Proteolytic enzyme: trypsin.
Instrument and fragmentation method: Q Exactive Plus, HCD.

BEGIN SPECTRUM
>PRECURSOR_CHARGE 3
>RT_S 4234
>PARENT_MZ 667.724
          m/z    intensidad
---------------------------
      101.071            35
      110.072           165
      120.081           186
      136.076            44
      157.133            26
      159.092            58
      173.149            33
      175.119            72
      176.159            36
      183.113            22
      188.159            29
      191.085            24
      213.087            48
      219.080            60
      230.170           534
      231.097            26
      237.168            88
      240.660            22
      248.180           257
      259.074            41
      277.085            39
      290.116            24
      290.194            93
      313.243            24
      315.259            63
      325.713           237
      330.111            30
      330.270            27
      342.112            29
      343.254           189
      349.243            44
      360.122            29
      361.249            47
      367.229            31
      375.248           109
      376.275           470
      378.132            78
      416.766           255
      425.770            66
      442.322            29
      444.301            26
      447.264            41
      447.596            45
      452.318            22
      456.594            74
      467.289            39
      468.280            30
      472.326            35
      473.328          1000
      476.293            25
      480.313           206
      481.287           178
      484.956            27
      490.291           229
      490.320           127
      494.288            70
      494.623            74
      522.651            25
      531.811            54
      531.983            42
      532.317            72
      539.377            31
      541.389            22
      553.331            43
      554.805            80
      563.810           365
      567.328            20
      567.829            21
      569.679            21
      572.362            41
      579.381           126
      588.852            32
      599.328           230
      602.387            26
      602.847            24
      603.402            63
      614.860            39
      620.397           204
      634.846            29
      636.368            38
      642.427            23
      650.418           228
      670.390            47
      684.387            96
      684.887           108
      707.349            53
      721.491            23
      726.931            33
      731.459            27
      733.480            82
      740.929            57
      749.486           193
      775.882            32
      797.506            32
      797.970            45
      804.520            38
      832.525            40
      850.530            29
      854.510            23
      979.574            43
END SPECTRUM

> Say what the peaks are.
376.28 y1 +K[TMT6plex]; 473.33 y2 +P; 237.17 y2^2+; 620.40 y3 +F; 733.48 y4 +L; 804.52 y5 +A; 343.25 b1 +[TMT6plex]-I; 480.31 b2 +H; 240.66 b2^2+; 579.38 b3 +V; 290.19 b3^2+; 650.42 b4 +A; 325.71 b4^2+; 749.49 b5 +V; 375.25 b5^2+; 850.53 b6 +T; 425.77 b6^2+; 979.57 b7 +E; 490.29 b7^2+; 563.81 b8^2+ +M[Oxidation]; 599.33 b9^2+ +A; 634.85 b10^2+ +A; 602.39 y3-H2O; 832.53 b6-H2O; 416.77 b6-H2O^2+; 481.29 b7-H2O^2+; 554.81 b8-H2O^2+; 315.26 a1; 452.32 a2; 721.49 a5; 191.09 int M[Oxidation]A-CO; 213.09 int TE-H2O; 219.08 int M[Oxidation]A; 231.10 int TE; 259.07 int EM[Oxidation]-H2O; 277.09 int EM[Oxidation]; 290.12 int M[Oxidation]AA; 360.12 int TEM[Oxidation]-H2O; 378.13 int TEM[Oxidation]; 110.07 imm H; 120.08 imm F; 230.17 intact tag

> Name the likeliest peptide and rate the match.
[TMT6plex]-IHVAVTEM[Oxidation]AALFPK[TMT6plex], 0.99